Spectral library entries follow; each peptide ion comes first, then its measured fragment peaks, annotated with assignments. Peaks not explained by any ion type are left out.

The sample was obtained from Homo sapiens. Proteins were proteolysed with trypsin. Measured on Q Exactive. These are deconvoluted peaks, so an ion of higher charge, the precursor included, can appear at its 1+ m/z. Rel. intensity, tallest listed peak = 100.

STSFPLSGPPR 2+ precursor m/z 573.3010
120.082 28 F immonium
127.088 2 GP-CO internal
155.083 2 GP internal
158.093 3 y1-NH3
161.093 10 a2
171.078 16 b2-H2O
175.120 10 y1
183.151 12 PL-CO internal
189.089 8 b2
201.125 5 LS internal
207.114 11 SF-CO internal
211.146 6 PL internal
235.108 3 SF internal
258.110 25 b3-H2O
258.147 5 LSG internal
276.119 3 b3
352.201 11 y3-NH3
369.227 5 y3
405.179 4 b4-H2O
409.224 3 y4-NH3
426.249 10 y4
513.282 28 y5
626.367 16 y6
705.404 3 y7-H2O
706.398 6 y7-NH3
723.420 100 y7
870.493 8 y8
957.524 20 y9
Probability correct: 0.99

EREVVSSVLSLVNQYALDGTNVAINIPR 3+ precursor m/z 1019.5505
136.077 52 Y immonium
175.120 42 y1
185.166 11 VL-CO internal
201.124 14 LS internal
213.160 10 VL internal
228.135 14 IN internal
243.111 54 NQ internal
255.146 13 y2-NH3
272.175 51 y2
328.186 14 EVV internal
499.298 28 y4
534.789 14 b10-H2O^2+
612.382 20 y5
613.333 10 b5
683.425 47 y6
782.491 19 y7
886.460 33 b8
896.534 20 y8
999.556 37 b9
1054.610 96 y10
1068.573 23 b10-H2O
1086.574 20 b10
1169.641 100 y11
1199.667 42 b11
1282.715 39 y12
1298.735 28 b12
1353.756 49 y13
1412.771 16 b13
1516.806 33 y14
Probability correct: 0.99

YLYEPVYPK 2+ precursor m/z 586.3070
129.103 57 y1-H2O
130.087 14 y1-NH3
136.077 100 Y immonium
147.114 19 y1
226.157 6 y2-H2O
244.167 22 y2
249.161 31 a2
277.156 10 b2
326.175 6 EPV internal
360.195 10 PVY internal
407.233 12 y3
440.226 5 b3
489.237 5 YEPV internal
603.354 12 y5
895.468 8 y7
Probability correct: 0.99